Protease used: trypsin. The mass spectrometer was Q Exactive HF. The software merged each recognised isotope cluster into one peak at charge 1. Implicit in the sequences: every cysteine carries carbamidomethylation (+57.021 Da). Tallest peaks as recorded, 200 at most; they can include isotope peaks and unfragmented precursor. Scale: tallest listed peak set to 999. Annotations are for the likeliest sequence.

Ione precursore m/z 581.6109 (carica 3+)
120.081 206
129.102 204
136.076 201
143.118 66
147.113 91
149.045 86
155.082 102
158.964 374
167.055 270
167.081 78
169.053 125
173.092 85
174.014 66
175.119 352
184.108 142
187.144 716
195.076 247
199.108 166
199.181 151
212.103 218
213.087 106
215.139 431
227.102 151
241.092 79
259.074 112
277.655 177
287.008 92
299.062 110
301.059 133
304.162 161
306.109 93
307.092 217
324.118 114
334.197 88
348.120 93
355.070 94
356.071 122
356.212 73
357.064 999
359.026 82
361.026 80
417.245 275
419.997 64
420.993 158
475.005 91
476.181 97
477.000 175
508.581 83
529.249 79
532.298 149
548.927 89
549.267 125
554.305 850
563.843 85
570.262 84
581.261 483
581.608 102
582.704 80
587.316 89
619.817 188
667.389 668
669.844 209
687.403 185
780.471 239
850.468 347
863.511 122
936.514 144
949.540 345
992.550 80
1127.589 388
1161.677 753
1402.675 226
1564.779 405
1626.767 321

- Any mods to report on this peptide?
  Yes, modified as follows: oxidation on M4 and oxidation on M8.

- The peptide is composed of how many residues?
  Residues: 14.

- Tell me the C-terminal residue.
  Arginine (R)

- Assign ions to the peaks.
  y1+ +R = 175.119 | y2+ +E = 304.162 | y3+ +I = 417.245 | y4+ +H = 554.305 | y4++ = 277.655 | y5+ +L = 667.389 | y5++ = 334.197 | y6+ +I = 780.471 | y9+ +AEM(+15.99) = 1127.589 | y11+ +M(+15.99)Q = 1402.675 | b2+ +NP = 212.103 | y7-CH4SO+ = 863.511 | y8-CH4SO+ = 992.550 | y10-NH3++ = 619.817 | y13-CH4SO+ = 1564.779 | b2-NH3+ = 195.076 | b3-NH3+ = 324.118 | a2+ = 184.108 | parent+++ = 581.608 | internal-AEM(+15.99) = 348.120 | internal-EM(+15.99)QA = 476.181

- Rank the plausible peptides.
  * NPEM(+15.99)QAEM(+15.99)ILHIER | 99%

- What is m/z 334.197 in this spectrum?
  Peak m/z 334.197 -> y5++: the last 5 residues (LHIER), charge 2+.